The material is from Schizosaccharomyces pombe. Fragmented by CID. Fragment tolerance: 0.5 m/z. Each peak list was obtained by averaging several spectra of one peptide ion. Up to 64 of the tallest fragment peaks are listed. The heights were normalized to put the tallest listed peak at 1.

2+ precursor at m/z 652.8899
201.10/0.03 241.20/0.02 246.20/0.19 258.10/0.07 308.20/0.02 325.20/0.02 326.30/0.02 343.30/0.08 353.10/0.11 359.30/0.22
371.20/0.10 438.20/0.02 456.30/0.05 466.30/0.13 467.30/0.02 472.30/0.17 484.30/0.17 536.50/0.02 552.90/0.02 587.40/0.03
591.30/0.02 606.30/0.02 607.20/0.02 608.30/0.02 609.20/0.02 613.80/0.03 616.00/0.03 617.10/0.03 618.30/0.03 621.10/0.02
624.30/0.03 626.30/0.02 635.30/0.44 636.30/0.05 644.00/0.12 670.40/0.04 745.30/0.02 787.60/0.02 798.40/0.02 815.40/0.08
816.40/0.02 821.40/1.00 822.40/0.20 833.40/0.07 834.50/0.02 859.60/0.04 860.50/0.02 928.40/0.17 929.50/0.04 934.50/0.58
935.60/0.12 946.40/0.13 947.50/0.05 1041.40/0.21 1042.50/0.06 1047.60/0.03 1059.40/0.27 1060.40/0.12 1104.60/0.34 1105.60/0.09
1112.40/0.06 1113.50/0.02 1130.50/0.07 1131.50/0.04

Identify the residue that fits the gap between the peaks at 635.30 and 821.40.
A residue mass of 186.08, that of tryptophan (W), matches the observed gap of 186.10.

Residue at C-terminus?
Arginine (R)

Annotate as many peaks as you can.
b2: 201.10
y2: 246.20
b3: 258.10
a4: 343.30
b4-H2O: 353.10
y3: 359.30
b4: 371.20
a5: 456.30
b5-H2O: 466.30
b5-H2O 13C: 467.30
y4: 472.30
b5: 484.30
y5-NH3: 618.30
y5: 635.30
y5 13C: 636.30
parent-H2O^2: 644.00
b6: 670.40
b7-H2O: 815.40
y6: 821.40
y6 13C: 822.40
b7: 833.40
b7 13C: 834.50
b8-H2O: 928.40
y7: 934.50
y7 13C: 935.60
b8: 946.40
b8 13C: 947.50
y8: 1047.60
y9: 1104.60
y9 13C: 1105.60
b10: 1130.50
b10 13C: 1131.50

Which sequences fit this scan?
SIGLIWYLLAR - very strong, 99%

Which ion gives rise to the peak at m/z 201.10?
m/z: 201.10 | Ion: b2 | Description: the first 2 residues (SI), charge 1+

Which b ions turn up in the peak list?
b2, b3, b4, b5, b6, b7, b8 and b10.

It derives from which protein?
Small ribosomal subunit protein uS2A (rps001, Q9Y7L8), residues 172 to 182.